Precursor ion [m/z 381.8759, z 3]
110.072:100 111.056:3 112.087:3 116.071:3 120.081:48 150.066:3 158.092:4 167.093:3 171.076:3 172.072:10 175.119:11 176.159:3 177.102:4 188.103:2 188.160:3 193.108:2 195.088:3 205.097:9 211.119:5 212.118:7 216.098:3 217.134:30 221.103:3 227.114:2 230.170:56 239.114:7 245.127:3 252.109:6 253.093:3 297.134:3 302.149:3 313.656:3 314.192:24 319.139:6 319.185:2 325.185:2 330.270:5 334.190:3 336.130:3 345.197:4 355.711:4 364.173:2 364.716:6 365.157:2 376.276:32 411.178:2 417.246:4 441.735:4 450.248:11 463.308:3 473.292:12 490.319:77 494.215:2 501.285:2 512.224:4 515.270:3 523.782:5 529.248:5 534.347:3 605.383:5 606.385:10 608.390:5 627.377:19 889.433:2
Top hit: PFGNTHNK(tmt) - firm, 99%
Formula: C48[13C]4H79N14[15N]O14; Calculated monoisotopic mass: 1142.6035 Da; Precursor error: +2.0 ppm; Share of listed intensity explained: 79%; Source protein: Creatine kinase M-type (CKM, P00563); Position in protein: 2-9; Precursor neutral mass: 1142.606 Da
Fragment annotation:
110.072: imm H
120.081: imm F
172.072: GN internal
177.102: FG-28 internal
188.103: NT-28 internal
205.097: FG internal
211.119: TH-28 internal
216.098: NT internal
217.134: a2
221.103: TH-18 internal
230.170: whole tag
239.114: TH internal
245.127: b2
252.109: HN internal
302.149: b3
314.192: y3^2
319.139: b6-17^2
355.711: y4-18^2
364.716: y4^2
376.276: y1
441.735: y6-17^2
450.248: y6^2
473.292: y2-17
490.319: y2
515.270: y7-17^2
523.782: y7^2
627.377: y3

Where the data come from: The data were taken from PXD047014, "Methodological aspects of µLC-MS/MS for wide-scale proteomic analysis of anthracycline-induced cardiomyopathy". The sample material stems from Oryctolagus cuniculus. Recorded for this sample: strain: New Zealand White; material: left ventricular myocardium; tmt channels: daunorubicin-treated and saline control, 3 animals each. Cleaved with trypsin. These are HCD spectra acquired on Q Exactive.